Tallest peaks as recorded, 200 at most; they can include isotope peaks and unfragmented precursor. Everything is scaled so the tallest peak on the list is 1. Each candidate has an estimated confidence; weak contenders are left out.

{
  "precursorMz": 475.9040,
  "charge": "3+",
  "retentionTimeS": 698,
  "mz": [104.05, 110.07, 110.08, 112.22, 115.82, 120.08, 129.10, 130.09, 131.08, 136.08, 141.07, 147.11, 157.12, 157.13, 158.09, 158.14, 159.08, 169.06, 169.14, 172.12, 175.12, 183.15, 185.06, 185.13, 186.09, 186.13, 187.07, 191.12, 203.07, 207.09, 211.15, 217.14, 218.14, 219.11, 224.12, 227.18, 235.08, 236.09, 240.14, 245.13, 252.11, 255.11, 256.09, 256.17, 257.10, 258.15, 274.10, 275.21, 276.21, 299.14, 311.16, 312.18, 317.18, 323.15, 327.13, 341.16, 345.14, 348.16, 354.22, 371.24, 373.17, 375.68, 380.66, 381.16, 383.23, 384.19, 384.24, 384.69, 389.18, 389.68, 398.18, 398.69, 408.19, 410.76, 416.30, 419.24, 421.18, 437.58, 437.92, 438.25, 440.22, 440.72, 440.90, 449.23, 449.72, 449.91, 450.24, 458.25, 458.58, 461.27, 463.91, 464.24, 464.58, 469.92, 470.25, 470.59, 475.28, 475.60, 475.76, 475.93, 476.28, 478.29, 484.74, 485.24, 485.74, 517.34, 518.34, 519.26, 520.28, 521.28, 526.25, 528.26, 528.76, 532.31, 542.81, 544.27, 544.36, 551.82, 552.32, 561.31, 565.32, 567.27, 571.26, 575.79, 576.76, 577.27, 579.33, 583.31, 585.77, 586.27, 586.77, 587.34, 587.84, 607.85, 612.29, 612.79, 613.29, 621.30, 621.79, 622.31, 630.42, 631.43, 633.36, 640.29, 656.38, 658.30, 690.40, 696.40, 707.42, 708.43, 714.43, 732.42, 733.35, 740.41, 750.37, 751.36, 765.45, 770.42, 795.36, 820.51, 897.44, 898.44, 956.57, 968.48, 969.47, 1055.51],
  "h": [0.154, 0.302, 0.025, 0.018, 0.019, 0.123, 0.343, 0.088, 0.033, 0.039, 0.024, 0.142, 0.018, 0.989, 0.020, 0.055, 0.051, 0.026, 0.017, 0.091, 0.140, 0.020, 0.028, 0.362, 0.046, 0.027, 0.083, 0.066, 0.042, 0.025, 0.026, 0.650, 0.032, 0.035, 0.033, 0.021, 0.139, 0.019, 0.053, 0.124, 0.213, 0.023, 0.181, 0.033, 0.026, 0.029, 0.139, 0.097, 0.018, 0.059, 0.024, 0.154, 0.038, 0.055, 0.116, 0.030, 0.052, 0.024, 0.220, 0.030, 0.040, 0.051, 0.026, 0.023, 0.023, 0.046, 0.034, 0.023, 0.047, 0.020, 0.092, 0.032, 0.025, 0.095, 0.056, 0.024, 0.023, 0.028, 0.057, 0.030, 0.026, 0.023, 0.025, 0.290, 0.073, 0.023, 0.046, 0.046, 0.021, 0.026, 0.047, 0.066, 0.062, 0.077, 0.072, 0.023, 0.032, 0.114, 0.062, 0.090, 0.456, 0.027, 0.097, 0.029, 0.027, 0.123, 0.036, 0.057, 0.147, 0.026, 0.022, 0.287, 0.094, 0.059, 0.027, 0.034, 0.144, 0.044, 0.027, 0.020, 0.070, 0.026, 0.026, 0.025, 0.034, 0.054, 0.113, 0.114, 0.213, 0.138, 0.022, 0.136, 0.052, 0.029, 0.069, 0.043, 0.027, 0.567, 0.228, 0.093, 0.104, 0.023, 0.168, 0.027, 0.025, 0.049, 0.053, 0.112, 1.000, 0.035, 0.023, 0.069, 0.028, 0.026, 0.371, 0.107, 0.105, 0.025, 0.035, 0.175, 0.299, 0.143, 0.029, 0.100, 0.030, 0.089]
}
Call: ALADSAFETAHHR, probability 99%
Theoretical neutral mass: 1424.6797 Da
Explained intensity: 33%
Cleavages seen: 10 of 12
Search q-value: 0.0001
Residues the ladder does not order: A1-L2, A10-H11
Peak labels:
  110.07 Imm-H
  120.08 Imm-F
  157.13 a2+
  158.09 y1-NH3+
  158.14 a2+ 13C
  175.12 y1+
  185.13 b2+
  186.13 b2+ 13C
  256.09 internal ADS-H2O
  256.17 b3+
  257.10 internal ADS-H2O 13C
  274.10 internal ADS
  311.16 y5++
  312.18 y2+
  345.14 internal ADSA
  375.68 y6++
  440.22 b5-H2O+
  484.74 y8++
  485.24 y8++ 13C
  485.74 y8++ 13C2
  519.26 y9-H2O++
  520.28 y4+
  521.28 y4+ 13C
  528.26 y9++
  528.76 y9++ 13C
  576.76 y10-H2O++
  585.77 y10++
  586.27 y10++ 13C
  586.77 y10++ 13C2
  612.29 y11-H2O++
  612.79 y11-H2O++ 13C
  613.29 y11-H2O++ 13C2
  733.35 y6-NH3+
  750.37 y6+
  897.44 y7+
  898.44 y7+ 13C
  968.48 y8+
  1055.51 y9+
Likely interfering peptide: NHAFTSHILEKK (3+, m/z 475.60): y1+ 147.11, b2+ 252.11, y2+ 275.21, b3+ 323.15, y4+ 517.34, b5+ 571.26, y5+ 630.42, b6+ 658.30, b7+ 795.36

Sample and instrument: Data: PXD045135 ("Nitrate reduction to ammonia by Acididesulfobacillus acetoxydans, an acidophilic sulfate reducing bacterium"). Organism(s): Acididesulfobacillus acetoxydans. Sample conditions: strain: DSM 29876; material: cells; medium: anoxic basal medium with glycerol and yeast extract; time: mid-exponential phase; treatment: sulfate as electron acceptor (20 mM sulfate). The protease used was trypsin. Spectra from Orbitrap Exploris 480, fragmentation method HCD.